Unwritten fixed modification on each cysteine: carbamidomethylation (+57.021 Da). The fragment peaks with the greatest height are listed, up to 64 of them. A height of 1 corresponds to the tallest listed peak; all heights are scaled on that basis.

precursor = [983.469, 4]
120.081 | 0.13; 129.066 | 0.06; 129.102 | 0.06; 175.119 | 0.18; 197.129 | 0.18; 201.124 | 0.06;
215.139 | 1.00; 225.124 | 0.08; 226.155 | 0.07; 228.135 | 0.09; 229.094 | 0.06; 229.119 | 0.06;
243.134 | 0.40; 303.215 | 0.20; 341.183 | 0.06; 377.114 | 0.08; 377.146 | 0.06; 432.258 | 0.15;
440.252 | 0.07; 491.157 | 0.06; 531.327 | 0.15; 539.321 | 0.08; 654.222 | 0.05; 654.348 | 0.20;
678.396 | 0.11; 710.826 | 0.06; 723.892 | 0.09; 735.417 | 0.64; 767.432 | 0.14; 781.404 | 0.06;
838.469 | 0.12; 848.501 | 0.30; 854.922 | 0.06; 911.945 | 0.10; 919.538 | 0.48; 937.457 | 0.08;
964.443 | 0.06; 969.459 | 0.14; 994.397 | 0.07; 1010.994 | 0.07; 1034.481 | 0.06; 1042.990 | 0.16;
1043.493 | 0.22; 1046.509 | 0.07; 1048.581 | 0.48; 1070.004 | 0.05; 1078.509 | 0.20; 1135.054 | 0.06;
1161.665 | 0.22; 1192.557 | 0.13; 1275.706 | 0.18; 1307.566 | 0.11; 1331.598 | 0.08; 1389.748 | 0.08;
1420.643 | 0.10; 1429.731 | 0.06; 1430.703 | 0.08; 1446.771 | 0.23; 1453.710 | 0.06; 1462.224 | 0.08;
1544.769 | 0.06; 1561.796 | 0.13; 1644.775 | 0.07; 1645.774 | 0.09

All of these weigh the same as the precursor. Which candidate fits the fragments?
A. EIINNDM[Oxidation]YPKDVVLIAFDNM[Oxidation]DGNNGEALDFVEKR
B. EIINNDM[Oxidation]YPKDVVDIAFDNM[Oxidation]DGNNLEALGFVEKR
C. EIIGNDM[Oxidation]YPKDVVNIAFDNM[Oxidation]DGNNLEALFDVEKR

Pick B, EIINNDM[Oxidation]YPKDVVDIAFDNM[Oxidation]DGNNLEALGFVEKR. b and y ions matched to peaks: 7 for A, 24 for B and 6 for C.

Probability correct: 0.99
What each peak is:
mz,ion
175.119,y_1+
303.215,y_2+
432.258,y_3+
531.327,y_4+
678.396,y_5+
735.417,y_6+
848.501,y_7+
919.538,y_8+
1048.581,y_9+
1161.665,y_10+
1275.706,y_11+
1389.748,y_12+
1446.771,y_13+
723.892,y_13++
1561.796,y_14+
781.404,y_14++
854.922,y_15++
911.945,y_16++
969.459,y_17++
1042.990,y_18++
1078.509,y_19++
1135.054,y_20++
1192.557,y_21++
243.134,b_2+
1544.769,y_14-NH3+
937.457,y_17-CH4SO++
1010.994,y_18-CH4SO++
1034.481,y_18-NH3++
1046.509,y_19-CH4SO++
1070.004,y_19-NH3++
225.124,b_2-H2O+
1331.598,b_11-H2O+
1644.775,b_14-H2O+
215.139,a_2+
201.124,internal-DI-CO
226.155,internal-PK
228.135,internal-IN
229.094,internal-NN
229.119,internal-DI
341.183,internal-PKD
377.114,internal-NDM[Oxidation]
377.146,internal-FDN
440.252,internal-PKDV
491.157,internal-NNDM[Oxidation]
539.321,internal-PKDVV
654.348,internal-PKDVVD
120.081,imm F
1043.493,y_18++ iso1
1645.774,b_14-H2O+ iso1